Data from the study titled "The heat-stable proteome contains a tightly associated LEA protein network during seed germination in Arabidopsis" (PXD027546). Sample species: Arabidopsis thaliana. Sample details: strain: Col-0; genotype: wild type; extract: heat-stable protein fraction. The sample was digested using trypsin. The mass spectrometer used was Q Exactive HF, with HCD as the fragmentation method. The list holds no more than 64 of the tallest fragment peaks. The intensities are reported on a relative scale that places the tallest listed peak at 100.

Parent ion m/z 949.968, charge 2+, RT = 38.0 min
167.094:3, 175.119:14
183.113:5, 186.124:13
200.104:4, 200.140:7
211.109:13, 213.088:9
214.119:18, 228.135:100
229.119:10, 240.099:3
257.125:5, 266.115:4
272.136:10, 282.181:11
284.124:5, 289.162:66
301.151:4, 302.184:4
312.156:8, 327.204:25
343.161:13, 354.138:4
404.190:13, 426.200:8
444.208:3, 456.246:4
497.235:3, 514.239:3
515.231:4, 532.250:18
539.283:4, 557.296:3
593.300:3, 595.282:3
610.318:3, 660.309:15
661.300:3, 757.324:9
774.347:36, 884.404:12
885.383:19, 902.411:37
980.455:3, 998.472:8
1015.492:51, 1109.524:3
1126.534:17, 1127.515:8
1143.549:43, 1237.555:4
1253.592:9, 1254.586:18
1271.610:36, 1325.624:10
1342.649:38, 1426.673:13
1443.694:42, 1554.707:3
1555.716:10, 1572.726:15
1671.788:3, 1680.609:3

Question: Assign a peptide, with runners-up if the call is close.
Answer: INVETAQQLQNQQDNR
P(correct): 99%

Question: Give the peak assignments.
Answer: 175.119 y1; 289.162 y2; 404.190 y3; 532.250 y4; 660.309 y5; 774.347 y6; 902.411 y7; 1015.492 y8; 1143.549 y9; 1271.610 y10; 1342.649 y11; 1443.694 y12; 1572.726 y13; 1671.788 y14; 228.135 b2; 327.204 b3; 456.246 b4; 557.296 b5; 272.136 y2-NH3; 514.239 y4-H2O; 757.324 y6-NH3; 884.404 y7-H2O; 885.383 y7-NH3; 998.472 y8-NH3; 1126.534 y9-NH3; 1253.592 y10-H2O; 1254.586 y10-NH3; 1325.624 y11-NH3; 1426.673 y12-NH3; 1555.716 y13-NH3; 211.109 b2-NH3; 539.283 b5-H2O; 610.318 b6-H2O; 200.140 a2; 186.124 int. NV-CO; 200.104 int. AQ; 214.119 int. NV; 229.119 int. VE; 257.125 int. QQ; 301.151 int. TAQ; 343.161 int. NVE; 444.208 int. NVET

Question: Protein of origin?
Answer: 12S seed storage protein CRB (CRB, P15456), residues 223 to 238.

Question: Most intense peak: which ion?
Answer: That peak, m/z 228.135, is b2: the first 2 residues (IN), charge 1+.